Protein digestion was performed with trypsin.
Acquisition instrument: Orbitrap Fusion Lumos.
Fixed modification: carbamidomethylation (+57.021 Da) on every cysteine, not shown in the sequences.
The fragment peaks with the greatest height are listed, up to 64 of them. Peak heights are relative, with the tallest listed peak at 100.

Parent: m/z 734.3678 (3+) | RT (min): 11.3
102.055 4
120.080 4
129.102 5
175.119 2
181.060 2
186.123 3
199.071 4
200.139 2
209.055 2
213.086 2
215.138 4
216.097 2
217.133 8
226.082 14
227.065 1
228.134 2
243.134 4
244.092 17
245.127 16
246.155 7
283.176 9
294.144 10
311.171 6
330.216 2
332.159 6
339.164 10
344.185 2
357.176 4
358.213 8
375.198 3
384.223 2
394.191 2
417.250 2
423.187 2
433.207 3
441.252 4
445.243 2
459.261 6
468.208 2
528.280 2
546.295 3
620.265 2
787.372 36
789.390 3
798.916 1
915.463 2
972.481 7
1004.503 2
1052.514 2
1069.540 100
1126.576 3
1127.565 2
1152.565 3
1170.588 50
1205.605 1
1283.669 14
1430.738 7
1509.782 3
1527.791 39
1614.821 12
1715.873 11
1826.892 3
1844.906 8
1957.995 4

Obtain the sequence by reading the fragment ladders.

The precursor sits at m/z 734.3678 with charge 3+, so the neutral mass is 2200.082 Da.

y ladder, read from the C-terminal end, beginning with water plus a proton (19.018):
y1 175.119: +156.101 = R
y2 246.155: +71.036 = A
y3 375.198: +129.043 = E
y? 787.372: +412.174 = an unassigned stretch
y? 915.463: +128.091 = K
y? 972.481: +57.018 = G
y? 1069.540: +97.059 = P
y? 1170.588: +101.048 = T
y? 1283.669: +113.081 = L/I
y? 1430.738: +147.069 = F
y? 1527.791: +97.053 = P
y? 1614.821: +87.030 = S
y? 1715.873: +101.052 = T
y? 1844.906: +129.033 = E
y? 1957.995: +113.089 = L/I
Step from the last y ion to MH+: 243.09 = a gap (could be D + Q, or E + N, or G + W, in either order)

b series, read from the N-terminus, starting from a proton (1.007):
b2 244.092: +243.085 = a gap (could be D + Q, or E + N, or G + W, in either order)
b3 357.176: +113.084 = L/I
b? 1826.892: +1469.716 = an unassigned stretch
Remaining mass between the last b ion and MH+ - H2O: 356.19 = an unassigned stretch

Putting the steps together: [243.085 Da]LETSPFLTPGK[412.174 Da]EAR. This is not a full sequence. L = Leu or Ile.

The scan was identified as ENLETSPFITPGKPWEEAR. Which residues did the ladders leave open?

EN weighs 243.086, for the gap of 243.085.
PWE weighs 412.175, for the gap of 412.174.
Peptide mass: 2200.080 Da (calculated).

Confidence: 99%
Marked peaks:
| m/z | ion |
|---|---|
| 102.055 | a1 |
| 120.080 | imm. F |
| 175.119 | y1 |
| 186.123 | internal GK |
| 200.139 | internal NL-28 |
| 215.138 | internal IT |
| 216.097 | a2 |
| 217.133 | internal PF-28 |
| 226.082 | b2-18 |
| 227.065 | b2-17 |
| 228.134 | internal NL |
| 243.134 | internal LE |
| 244.092 | b2 |
| 245.127 | internal PF |
| 246.155 | y2 |
| 283.176 | internal PGK |
| 332.159 | internal SPF |
| 339.164 | b3-18 |
| 357.176 | b3 |
| 358.213 | internal PFI |
| 375.198 | y3 |
| 384.223 | internal TPGK |
| 394.191 | y6^2 |
| 433.207 | internal TSPF |
| 445.243 | internal SPFI |
| 459.261 | internal PFIT |
| 468.208 | b4-18 |
| 787.372 | y6 |
| 798.916 | y14-18^2 |
| 915.463 | y7 |
| 972.481 | y8 |
| 1052.514 | y9-17 |
| 1069.540 | y9 |
| 1170.588 | y10 |
| 1283.669 | y11 |
| 1430.738 | y12 |
| 1509.782 | y13-18 |
| 1527.791 | y13 |
| 1614.821 | y14 |
| 1715.873 | y15 |
| 1826.892 | b16 |
| 1844.906 | y16 |
| 1957.995 | y17 |